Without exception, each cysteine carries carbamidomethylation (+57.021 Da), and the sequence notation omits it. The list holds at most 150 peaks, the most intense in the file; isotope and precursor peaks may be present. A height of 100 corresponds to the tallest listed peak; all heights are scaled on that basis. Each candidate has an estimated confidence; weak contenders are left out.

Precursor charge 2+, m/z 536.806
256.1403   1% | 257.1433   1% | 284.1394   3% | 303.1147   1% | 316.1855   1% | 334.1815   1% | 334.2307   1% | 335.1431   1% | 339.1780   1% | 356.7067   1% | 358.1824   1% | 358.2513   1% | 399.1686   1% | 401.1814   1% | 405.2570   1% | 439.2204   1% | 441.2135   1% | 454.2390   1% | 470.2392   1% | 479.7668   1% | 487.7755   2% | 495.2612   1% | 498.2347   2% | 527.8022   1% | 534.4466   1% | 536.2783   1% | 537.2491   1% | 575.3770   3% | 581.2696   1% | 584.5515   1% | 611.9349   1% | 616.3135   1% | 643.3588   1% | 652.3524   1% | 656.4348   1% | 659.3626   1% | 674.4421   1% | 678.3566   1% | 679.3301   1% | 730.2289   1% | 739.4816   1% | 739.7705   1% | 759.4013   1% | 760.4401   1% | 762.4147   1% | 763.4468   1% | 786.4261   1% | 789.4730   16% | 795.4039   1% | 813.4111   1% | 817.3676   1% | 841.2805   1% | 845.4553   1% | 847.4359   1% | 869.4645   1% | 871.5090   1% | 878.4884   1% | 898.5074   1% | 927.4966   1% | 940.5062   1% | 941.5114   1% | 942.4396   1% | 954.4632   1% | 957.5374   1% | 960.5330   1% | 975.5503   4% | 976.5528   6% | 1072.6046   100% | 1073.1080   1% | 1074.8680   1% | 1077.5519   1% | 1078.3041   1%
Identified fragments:
| m/z | ion |
|---|---|
| 575.38 | y(4) |
| 674.44 | y(5) |
| 789.47 | y(6) |
| 975.55 | y(7) |
| 284.14 | b(2) |
| 399.17 | b(3) |
| 498.23 | b(4) |
| 813.41 | b(6) |
| 656.43 | y(5)-H2O |
| 957.54 | y(7)-H2O |
| 479.77 | y(7)-NH3++ |
| 581.27 | b(5)-H2O |
| 795.40 | b(6)-H2O |
| 470.24 | a(4) |
| 527.80 | prec-H2O++ |
| 1072.60 | prec |
| 401.18 | WDV internal |
Match: PWDVTK(+86.04)LK [fairly confident]
Calculated monoisotopic mass: 1071.5964 Da | Matched intensity: 84% | Cleavages seen: 5 of 7 | Protein match: Ubiquitin-like modifier-activating enzyme 1 (Uba1, Q02053)

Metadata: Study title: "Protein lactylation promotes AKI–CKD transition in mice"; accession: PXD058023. Origin (species): Mus musculus. Sample details: material: kidney. Digestion was done with trypsin. MS/MS acquired on timsTOF Pro. The peak lists were processed by MaxQuant, which moves fragments of known charge to their 1+ m/z.